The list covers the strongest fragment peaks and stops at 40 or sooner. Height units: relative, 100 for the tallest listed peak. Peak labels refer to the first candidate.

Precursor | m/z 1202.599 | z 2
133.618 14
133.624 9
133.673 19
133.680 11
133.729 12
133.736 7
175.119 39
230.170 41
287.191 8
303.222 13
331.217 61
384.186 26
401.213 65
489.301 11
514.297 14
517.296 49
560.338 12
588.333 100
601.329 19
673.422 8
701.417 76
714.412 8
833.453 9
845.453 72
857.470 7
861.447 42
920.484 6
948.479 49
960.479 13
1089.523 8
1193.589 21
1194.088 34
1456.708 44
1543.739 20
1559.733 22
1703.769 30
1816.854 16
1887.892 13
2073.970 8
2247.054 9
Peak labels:
175.119 y1 +R
401.213 y3 +PE
514.297 y4 +L
601.329 y5 +S
714.412 y6 +L
845.453 y7 +M
960.479 y8 +D
1089.523 y9 +E
1456.708 y13
1543.739 y14 +S
1703.769 y15 +C[Carbamidomethyl]
1816.854 y16 +I
1887.892 y17 +A
2073.970 y18 +W
331.217 b1 +[TMT6plex]-T
517.296 b2 +W
588.333 b3 +A
701.417 b4 +I
861.447 b5 +C[Carbamidomethyl]
948.479 b6 +S
1559.733 b12
384.186 y3-17
303.222 a1
489.301 a2
560.338 a3
673.422 a4
833.453 a5
920.484 a6
1193.589 prec-18(2+)
1194.088 prec-17(2+)
230.170 cleaved tag
Candidate sequences: {"[TMT6plex]-TWAIC[Carbamidomethyl]SPGNVEDMLSLPER": 0.99}
Monoisotopic mass: 2403.1766 Da; Matched intensity: 91%; Cleavages seen: 14 of 18; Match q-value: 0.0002; Organism: Oceanidesulfovibrio marinus; Measured neutral mass: 2403.183 Da; Residues the ladder does not order: P7-V10, P17-E18

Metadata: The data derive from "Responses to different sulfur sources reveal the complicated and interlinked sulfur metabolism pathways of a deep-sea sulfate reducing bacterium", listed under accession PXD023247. The sample under study is from Oceanidesulfovibrio marinus. Experimental condition: run type: fraction series; strain: CS1; material: cells. Protease: trypsin. MS instrument: Q Exactive Plus | fragmentation: HCD.